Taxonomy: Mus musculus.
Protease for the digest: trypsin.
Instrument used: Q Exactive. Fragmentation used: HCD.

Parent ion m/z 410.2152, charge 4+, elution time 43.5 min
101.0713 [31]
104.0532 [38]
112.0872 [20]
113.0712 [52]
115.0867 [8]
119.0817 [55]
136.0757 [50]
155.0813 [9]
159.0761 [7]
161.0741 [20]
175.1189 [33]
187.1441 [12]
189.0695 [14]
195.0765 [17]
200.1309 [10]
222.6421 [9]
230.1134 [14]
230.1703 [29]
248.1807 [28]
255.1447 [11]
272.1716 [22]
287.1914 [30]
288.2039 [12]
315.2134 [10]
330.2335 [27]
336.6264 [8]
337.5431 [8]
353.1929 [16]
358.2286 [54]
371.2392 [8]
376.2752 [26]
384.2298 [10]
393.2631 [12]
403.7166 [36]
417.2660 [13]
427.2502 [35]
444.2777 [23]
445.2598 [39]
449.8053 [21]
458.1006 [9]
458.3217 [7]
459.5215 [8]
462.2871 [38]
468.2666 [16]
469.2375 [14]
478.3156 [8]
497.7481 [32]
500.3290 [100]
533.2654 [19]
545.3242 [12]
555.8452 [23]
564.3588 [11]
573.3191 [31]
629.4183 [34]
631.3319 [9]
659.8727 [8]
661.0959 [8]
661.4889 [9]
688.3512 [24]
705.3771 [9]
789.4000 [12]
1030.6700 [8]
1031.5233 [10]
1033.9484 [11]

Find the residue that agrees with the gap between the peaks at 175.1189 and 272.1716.
Taking the difference yields 97.0527, in agreement with proline (P), residue mass 97.0528.

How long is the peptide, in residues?
14 residues in total.

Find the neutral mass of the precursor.
Computed: 1636.832 Da. Method: (m/z − 1.00728) × 4.

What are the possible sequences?
[+229.1629]-GASQAGMTGYGRPR
Chance of being right: 99%

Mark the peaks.
- 175.1189: y1
- 272.1716: y2
- 705.3771: y6
- 353.1929: y6^2
- 403.7166: y7^2
- 469.2375: y8^2
- 497.7481: y9^2
- 533.2654: y10^2
- 287.1914: b1
- 358.2286: b2
- 445.2598: b3
- 573.3191: b4
- 255.1447: y2-NH3
- 468.2666: y4-NH3
- 631.3319: y5-NH3
- 688.3512: y6-NH3
- 789.4000: y7-NH3
- 427.2502: b3-H2O
- 330.2335: a2
- 417.2660: a3
- 545.3242: a4
- 159.0761: int(AS)
- 161.0741: int(GM-CO)
- 189.0695: int(GM)
- 101.0713: imm Q
- 104.0532: imm M
- 112.0872: imm R-NH3
- 136.0757: imm Y
- 230.1703: intact tag

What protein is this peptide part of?
Transgelin (Tagln, P37804), residues 184 to 197.